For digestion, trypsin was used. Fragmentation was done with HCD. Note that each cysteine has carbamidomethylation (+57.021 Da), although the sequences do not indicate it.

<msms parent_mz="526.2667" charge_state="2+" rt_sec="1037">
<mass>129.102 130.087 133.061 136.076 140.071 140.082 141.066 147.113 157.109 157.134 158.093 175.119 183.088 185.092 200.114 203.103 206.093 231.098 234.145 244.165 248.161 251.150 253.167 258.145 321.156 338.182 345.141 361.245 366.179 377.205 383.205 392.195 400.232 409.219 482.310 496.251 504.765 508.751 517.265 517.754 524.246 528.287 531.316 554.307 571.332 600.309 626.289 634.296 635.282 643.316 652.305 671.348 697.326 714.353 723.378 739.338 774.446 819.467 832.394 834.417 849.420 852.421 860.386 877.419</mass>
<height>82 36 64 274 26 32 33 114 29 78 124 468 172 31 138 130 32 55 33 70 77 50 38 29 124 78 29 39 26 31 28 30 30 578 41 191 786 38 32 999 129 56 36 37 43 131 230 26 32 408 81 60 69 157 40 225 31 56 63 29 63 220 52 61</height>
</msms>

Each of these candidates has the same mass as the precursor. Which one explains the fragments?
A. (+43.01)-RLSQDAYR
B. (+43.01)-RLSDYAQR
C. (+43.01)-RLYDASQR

A, that is, (+43.01)-RLSQDAYR. Matched b and y ions stand at 13 for A, 7 for B and 5 for C.

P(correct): 0.99
Peaks accounted for: {"175.12": "y1", "338.18": "y2", "409.22": "y3", "524.25": "y4", "652.31": "y5", "739.34": "y6", "852.42": "y7", "200.11": "b1", "400.23": "b3", "528.29": "b4", "643.32": "b5", "714.35": "b6", "877.42": "b7", "157.11": "y1-H2O", "158.09": "y1-NH3", "321.16": "y2-NH3", "392.20": "y3-NH3", "634.30": "y5-H2O", "635.28": "y5-NH3", "834.42": "y7-H2O", "383.21": "b3-NH3", "626.29": "b5-NH3", "697.33": "b6-NH3", "860.39": "b7-NH3", "849.42": "a7", "517.27": "prec-H2O++", "517.75": "prec-NH3++", "136.08": "Imm-Y"}